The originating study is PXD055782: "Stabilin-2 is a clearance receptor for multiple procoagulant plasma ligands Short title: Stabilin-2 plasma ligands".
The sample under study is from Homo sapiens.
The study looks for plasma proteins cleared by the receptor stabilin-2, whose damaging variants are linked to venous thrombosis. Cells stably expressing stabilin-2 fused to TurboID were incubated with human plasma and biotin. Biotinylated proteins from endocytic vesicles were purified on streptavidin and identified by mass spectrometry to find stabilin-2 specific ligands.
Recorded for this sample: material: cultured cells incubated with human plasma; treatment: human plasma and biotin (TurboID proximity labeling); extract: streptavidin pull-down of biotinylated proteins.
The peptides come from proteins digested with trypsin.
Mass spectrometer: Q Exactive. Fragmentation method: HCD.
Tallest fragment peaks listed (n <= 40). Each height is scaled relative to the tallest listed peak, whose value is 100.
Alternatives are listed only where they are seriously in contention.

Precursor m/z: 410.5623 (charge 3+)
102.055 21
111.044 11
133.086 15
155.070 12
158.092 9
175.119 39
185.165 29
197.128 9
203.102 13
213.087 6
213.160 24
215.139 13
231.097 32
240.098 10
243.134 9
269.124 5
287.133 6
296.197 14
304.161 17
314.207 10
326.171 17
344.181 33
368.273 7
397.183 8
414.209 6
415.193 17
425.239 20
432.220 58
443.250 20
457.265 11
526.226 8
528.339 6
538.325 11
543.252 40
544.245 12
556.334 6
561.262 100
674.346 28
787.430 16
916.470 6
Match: VLTELLEQER
Confidence: very high, 99%
Mods: none
Molecular formula: C53H92N14O19
Precursor mass error: -1.0 ppm
Bonds covered: 8 of 9
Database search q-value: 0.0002
Source protein: Treacle protein (TCOF1, Q13428)
Position in protein: 1318-1327
Species: Homo sapiens
Stretches of unproven order: V1-L2
Fragment assignments: 102.055 is imm(E), 158.092 is y1-17, 175.119 is y1, 185.165 is a2, 197.128 is int(LT-18), 203.102 is int(TE-28), 213.087 is int(TE-18), 213.160 is b2, 215.139 is int(LT), 231.097 is int(TE), 243.134 is int(EL), 287.133 is y2-17, 296.197 is b3-18, 304.161 is y2, 314.207 is b3, 326.171 is int(LTE-18), 344.181 is int(LTE), 414.209 is y3-18, 415.193 is y3-17, 425.239 is b4-18, 432.220 is y3, 443.250 is b4, 457.265 is int(LTEL), 528.339 is a5, 538.325 is b5-18, 543.252 is y4-18, 556.334 is b5, 561.262 is y4, 674.346 is y5, 787.430 is y6, 916.470 is y7